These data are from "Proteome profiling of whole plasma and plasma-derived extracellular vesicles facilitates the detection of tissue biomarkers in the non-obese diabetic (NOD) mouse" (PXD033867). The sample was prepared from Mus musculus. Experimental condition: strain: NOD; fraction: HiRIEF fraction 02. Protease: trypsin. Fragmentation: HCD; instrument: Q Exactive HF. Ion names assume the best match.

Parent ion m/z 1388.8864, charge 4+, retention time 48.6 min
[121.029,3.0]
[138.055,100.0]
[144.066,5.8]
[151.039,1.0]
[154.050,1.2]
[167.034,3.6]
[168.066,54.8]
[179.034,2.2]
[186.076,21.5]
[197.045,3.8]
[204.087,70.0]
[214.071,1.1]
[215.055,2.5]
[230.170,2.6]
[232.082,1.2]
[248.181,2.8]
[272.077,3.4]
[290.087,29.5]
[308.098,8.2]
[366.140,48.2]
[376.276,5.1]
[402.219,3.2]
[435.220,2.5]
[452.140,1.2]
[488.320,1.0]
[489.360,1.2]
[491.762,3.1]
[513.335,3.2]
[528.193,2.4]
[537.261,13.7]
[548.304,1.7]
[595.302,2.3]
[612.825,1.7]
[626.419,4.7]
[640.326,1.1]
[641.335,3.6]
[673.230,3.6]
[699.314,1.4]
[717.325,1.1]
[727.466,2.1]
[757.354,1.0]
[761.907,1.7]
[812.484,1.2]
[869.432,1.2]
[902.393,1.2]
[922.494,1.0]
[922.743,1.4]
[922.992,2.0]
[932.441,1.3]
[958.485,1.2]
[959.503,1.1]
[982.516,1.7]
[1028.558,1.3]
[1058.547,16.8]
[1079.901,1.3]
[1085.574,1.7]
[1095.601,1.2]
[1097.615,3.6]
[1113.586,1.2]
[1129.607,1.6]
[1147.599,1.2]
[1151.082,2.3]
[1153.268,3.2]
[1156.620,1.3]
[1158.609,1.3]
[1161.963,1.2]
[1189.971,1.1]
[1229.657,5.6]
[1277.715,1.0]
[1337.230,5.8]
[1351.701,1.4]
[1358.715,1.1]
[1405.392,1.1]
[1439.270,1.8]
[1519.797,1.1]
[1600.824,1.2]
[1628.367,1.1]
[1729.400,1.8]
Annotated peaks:
mz,ion
376.28,y_1 +K[+229.1629]
513.34,y_2 +H
626.42,y_3 +I
812.48,y_5 +AD
1028.56,y_7 +SE
1129.61,y_8 +T
1358.72,y_10 +TQ
402.22,b_2 +[+229.1629]-GD
640.33,b_4 +TH
869.43,b_6 +TQ
435.22,b_6^2
982.52,b_7 +I
491.76,b_7^2
1095.60,b_8 +L
548.30,b_8^2
612.83,b_9^2 +E
641.34,b_10^2 +G
761.91,b_12^2 +LQ
138.06,oxonium HexNAc fragment
144.07,oxonium HexNAc fragment
168.07,oxonium HexNAc-2H2O
186.08,oxonium HexNAc-H2O
204.09,oxonium HexNAc
366.14,oxonium HexHexNAc
528.19,oxonium Hex2HexNAc
1085.57,Y0^3
1153.27,Y1^3
1729.40,Y1^2
230.17,tag ion
Peptide: [+229.1629]-GDTHTQILEGLQFNLTQTSEADIHK[+229.1629] with an N-glycan of about 2296 Da, composition not settled, taking the precursor as the M+2 isotope peak
Match confidence: 90%